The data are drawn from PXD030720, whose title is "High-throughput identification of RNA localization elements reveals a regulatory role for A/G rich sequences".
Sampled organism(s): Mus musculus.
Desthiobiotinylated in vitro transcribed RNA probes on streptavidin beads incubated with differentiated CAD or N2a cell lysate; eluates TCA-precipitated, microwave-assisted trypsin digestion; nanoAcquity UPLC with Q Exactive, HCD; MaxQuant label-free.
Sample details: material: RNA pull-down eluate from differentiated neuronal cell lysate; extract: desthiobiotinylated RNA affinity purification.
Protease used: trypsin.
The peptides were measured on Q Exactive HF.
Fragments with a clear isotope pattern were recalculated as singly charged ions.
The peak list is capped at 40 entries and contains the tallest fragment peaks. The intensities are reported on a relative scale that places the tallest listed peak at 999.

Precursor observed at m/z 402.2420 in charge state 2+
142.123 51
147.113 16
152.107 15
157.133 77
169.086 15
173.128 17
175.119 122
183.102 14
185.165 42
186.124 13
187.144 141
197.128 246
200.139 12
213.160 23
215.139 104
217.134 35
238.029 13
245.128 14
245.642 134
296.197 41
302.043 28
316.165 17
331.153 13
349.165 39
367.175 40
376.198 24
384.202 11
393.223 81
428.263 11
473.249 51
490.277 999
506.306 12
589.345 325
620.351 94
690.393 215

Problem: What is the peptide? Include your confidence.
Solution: {"LTVPFAR": "near certain"}

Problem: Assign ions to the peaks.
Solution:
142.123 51 n/a
147.113 16 n/a
152.107 15 n/a
157.133 77 n/a
169.086 15 n/a
173.128 17 n/a
175.119 122 y1
183.102 14 n/a
185.165 42 n/a
186.124 13 n/a
187.144 141 a2
197.128 246 b2-H2O
200.139 12 n/a
213.160 23 n/a
215.139 104 b2
217.134 35 internal PF-CO
238.029 13 n/a
245.128 14 internal PF
245.642 134 y4++
296.197 41 b3-H2O
302.043 28 n/a
316.165 17 internal PFA
331.153 13 n/a
349.165 39 n/a
367.175 40 n/a
376.198 24 y3-NH3
384.202 11 n/a
393.223 81 y3
428.263 11 n/a
473.249 51 y4-NH3
490.277 999 y4
506.306 12 n/a
589.345 325 y5
620.351 94 n/a
690.393 215 y6

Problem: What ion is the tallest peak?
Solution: The peak at m/z 490.277 is the ion y4, which here means the last 4 residues (PFAR), charge 1+.

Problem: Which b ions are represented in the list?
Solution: b2.

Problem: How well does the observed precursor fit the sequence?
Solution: Theory gives m/z 402.2423; the error is then -0.8 ppm.

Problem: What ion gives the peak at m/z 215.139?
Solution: m/z 215.139 is due to b2, that is, the first 2 residues (LT), charge 1+.